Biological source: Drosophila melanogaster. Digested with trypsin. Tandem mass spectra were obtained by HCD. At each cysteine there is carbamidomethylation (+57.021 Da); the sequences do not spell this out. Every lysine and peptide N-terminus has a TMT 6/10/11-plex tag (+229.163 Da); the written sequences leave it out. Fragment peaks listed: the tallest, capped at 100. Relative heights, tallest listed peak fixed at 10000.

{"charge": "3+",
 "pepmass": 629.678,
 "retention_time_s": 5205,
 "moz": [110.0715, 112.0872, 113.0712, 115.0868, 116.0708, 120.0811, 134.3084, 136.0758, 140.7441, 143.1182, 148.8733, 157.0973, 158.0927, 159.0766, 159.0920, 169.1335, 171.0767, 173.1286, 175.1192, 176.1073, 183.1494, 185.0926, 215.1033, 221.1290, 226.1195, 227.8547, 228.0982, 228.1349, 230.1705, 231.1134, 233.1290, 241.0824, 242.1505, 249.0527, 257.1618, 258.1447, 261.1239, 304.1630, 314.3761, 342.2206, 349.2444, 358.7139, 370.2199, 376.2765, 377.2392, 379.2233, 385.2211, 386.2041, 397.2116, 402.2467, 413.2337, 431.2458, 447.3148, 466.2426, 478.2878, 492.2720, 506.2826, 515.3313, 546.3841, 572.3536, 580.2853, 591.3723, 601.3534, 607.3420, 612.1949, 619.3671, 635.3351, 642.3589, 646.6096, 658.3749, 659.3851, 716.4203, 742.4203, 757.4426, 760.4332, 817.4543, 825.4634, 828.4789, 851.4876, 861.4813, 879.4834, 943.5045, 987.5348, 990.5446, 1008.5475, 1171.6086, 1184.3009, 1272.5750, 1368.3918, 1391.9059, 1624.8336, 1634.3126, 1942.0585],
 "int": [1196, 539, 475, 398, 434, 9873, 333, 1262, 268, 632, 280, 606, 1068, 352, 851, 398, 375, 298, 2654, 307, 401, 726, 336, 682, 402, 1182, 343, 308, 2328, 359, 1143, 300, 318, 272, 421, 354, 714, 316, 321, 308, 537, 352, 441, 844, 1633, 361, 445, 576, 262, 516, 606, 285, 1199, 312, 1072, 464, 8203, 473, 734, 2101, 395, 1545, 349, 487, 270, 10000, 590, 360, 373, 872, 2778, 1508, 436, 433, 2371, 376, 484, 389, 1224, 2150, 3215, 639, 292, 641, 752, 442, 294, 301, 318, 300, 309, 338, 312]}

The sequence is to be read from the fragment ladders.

Neutral mass 1886.012 Da (precursor m/z 629.678, 3+).

Take water plus a proton (19.018) as the start and read the y series from the C-terminus:
y1 175.1192: +156.1014 = R
y3 402.2467: +227.1275 = a gap that fits A + R, or L/I + N, or Q + V (order open)
y4 515.3313: +113.0846 = L/I
y5 572.3536: +57.0223 = G
y6 659.3851: +87.0315 = S
y7 760.4332: +101.0481 = T
y8 861.4813: +101.0481 = T
y9 1008.5475: +147.0662 = F
y10 1171.6086: +163.0611 = Y
Gap between the last y ion and the whole peptide (MH+): 715.41 = a gap of unknown composition

b ions: N-terminus first, starting mass one proton (1.007):
b1 377.2392: +376.2319 = F with the terminal +229.16
b2 506.2826: +129.0434 = E
b3 619.3671: +113.0845 = L/I
b4 716.4203: +97.0532 = P
b5 879.4834: +163.0631 = Y

Combined: FELPYFTTSGL<227.1275>R. These steps give only the mass of each gap. L is written for L/I.

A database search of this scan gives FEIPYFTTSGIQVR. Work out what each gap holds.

Gap 227.1275 -> QV (227.127)
The peptide's calculated mass is 1886.014 Da.

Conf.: firm
Annotated peaks:
- immonium R-NH3, 112.0872
- immonium F, 120.0811
- immonium Y, 136.0758
- y(1)-NH3, 158.0927
- y(1), 175.1192
- internal QV, 228.1349
- whole tag, 230.1705
- internal PY-CO, 233.1290
- internal IQ, 242.1505
- y(2)-NH3, 257.1618
- internal SGI, 258.1447
- internal PY, 261.1239
- a(1), 349.2444
- b(1), 377.2392
- y(3)-NH3, 385.2211
- internal SGIQ, 386.2041
- y(3), 402.2467
- y(8)++, 431.2458
- a(2), 478.2878
- b(2), 506.2826
- y(4), 515.3313
- y(5), 572.3536
- a(3), 591.3723
- b(3)-H2O, 601.3534
- b(3), 619.3671
- y(6)-NH3, 642.3589
- y(6), 659.3851
- b(4), 716.4203
- y(7)-H2O, 742.4203
- y(7), 760.4332
- a(5), 851.4876
- y(8), 861.4813
- b(5), 879.4834
- y(9)-H2O, 990.5446
- y(9), 1008.5475
- y(10), 1171.6086